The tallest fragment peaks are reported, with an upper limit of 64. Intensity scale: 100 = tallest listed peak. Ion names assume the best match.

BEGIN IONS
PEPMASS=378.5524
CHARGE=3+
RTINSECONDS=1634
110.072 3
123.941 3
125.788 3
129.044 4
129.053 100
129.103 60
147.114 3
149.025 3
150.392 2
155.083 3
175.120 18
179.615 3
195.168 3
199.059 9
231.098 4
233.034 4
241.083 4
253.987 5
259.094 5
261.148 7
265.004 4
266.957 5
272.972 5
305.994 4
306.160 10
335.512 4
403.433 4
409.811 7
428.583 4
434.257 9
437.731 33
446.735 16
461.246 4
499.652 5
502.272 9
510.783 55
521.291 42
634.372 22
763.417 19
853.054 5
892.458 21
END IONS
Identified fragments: 175.120 y1, 306.160 y2, 434.257 y3, 521.291 y4, 261.148 y4++, 634.372 y5, 763.417 y6, 892.458 y7, 446.735 y7++, 510.783 y8++, 437.731 y7-H2O++, 502.272 y8-NH3++, 231.098 internal EE-CO, 241.083 internal EE-H2O, 259.094 internal EE
ID: LKEEISKMR
Chance of being right: 99%
Modified residues: none
Formula: C48H88N14O15S
Bonds covered: 8 of 8
Species: Homo sapiens
Residues the ladder does not order: none

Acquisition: The sample analysed here came from Homo sapiens. The protein sample was treated with trypsin for digestion. MS2 fragmentation method: HCD.